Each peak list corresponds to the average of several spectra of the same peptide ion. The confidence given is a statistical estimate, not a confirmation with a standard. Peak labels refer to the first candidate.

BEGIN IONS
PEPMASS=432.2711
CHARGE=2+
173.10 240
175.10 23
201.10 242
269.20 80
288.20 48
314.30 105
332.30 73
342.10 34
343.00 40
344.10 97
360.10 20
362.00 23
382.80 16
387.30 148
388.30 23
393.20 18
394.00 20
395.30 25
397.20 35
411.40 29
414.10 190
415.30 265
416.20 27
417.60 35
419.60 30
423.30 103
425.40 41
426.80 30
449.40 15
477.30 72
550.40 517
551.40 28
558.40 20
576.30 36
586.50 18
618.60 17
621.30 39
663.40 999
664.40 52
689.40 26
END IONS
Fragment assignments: [(175.10, "y1 +R"), (288.20, "y2 +L"), (387.30, "y3 +V"), (550.40, "y4 +Y"), (663.40, "y5 +L"), (332.30, "y5++"), (201.10, "b2 +SL"), (314.30, "b3 +L"), (477.30, "b4 +Y"), (576.30, "b5 +V"), (689.40, "b6 +L"), (558.40, "b5-H2O"), (173.10, "a2"), (423.30, "precursor-H2O++"), (388.30, "y3 13C"), (551.40, "y4 13C"), (664.40, "y5 13C")]
Proposed peptides: {"SLLYVLR": "confident, 99%"}
Mods: none; Elemental formula: C41H70N10O10; Bonds covered: 5 of 6; Source protein: Probable nucleoporin C890.06 (SPAC890.06, Q9URX8); Taxon: Schizosaccharomyces pombe

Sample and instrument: Species of origin: Schizosaccharomyces pombe. Fragmentation used: CID. The fragment scans are low resolution (about ±0.5 m/z).